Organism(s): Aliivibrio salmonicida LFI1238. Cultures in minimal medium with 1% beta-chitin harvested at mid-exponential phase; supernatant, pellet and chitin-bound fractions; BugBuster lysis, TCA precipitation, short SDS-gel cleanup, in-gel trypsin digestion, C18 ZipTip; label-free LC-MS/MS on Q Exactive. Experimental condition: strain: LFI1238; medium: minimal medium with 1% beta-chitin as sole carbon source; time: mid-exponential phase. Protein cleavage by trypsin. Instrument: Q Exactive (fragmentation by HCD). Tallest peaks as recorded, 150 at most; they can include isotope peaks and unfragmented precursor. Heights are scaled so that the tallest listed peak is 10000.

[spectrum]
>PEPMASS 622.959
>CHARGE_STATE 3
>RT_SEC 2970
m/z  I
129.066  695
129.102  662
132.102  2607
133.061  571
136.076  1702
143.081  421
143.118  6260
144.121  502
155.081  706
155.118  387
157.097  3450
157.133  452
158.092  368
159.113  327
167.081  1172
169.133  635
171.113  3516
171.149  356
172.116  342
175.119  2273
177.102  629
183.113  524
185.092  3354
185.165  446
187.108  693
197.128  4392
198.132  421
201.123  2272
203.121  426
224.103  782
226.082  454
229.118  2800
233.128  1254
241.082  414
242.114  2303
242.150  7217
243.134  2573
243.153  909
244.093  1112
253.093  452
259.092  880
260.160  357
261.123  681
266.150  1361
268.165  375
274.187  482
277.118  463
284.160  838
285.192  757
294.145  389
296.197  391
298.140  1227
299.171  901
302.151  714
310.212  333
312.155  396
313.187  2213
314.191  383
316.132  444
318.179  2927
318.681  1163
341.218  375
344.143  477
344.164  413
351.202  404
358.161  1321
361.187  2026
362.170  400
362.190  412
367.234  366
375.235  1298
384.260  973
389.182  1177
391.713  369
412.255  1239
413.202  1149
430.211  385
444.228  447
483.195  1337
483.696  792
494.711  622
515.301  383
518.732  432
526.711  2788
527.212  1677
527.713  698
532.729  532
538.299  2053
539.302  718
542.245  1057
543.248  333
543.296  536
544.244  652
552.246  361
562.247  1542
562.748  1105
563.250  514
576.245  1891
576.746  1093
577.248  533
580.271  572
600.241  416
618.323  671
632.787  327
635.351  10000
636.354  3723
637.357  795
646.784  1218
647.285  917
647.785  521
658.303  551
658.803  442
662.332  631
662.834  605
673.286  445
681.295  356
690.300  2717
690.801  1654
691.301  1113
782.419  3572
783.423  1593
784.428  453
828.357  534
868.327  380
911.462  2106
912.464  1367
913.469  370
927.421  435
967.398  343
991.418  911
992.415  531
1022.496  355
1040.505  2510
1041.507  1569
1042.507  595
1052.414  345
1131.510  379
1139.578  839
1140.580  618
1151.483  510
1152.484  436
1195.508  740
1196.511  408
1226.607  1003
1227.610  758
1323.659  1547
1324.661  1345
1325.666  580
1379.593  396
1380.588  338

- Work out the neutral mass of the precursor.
  1865.855 Da [(m/z − 1.00728) × 3].

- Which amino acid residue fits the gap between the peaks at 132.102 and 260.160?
  The gap equals 128.058 and corresponds to glutamine (Q), which has a residue mass of 128.059.

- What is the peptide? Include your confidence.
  {"SPGFYTM[+15.9949]HDVLDLDQI": "99%"}

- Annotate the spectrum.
  a_2: 157.097
b_2: 185.092
b_9²⁺: 526.711
b_12²⁺: 690.300
y_1: 132.102
y_2-NH3: 243.134
b_3: 242.114
a_4: 361.187
b_10²⁺: 576.245
imm Y: 136.076
b_9²⁺ 13C: 527.212
b_12²⁺ 13C: 690.801
y_3-NH3: 358.161
b_4: 389.182
b_2-H2O: 167.081
b_12²⁺ 13C2: 691.301
b_10²⁺ 13C: 576.746
b_3-H2O: 224.103
internal-PGF: 302.151
b_9²⁺ 13C2: 527.713
b_10²⁺ 13C2: 577.248
b_10: 1151.483
internal-DLD: 344.143
b_10 13C: 1152.484
a_4 13C: 362.190
b_12: 1379.593
b_5: 552.246
y_2: 260.160
b_12-H2O²⁺: 681.295
b_9: 1052.414
b_12 13C: 1380.588
b_11²⁺: 632.787
Probable co-eluting peptide: GIAAVMPSVEEFPYTVR, 3+, precursor 622.65. Ions: b_2 171.113, y_1 175.119, b_3 242.150, y_2 274.187, b_4 313.187, y_3 375.235, b_5 412.255, y_4 538.299, b_6 543.296, y_5 635.351, y_6 782.419, y_7 911.462, y_8 1040.505, y_9 1139.578, y_10 1226.607, y_11 1323.659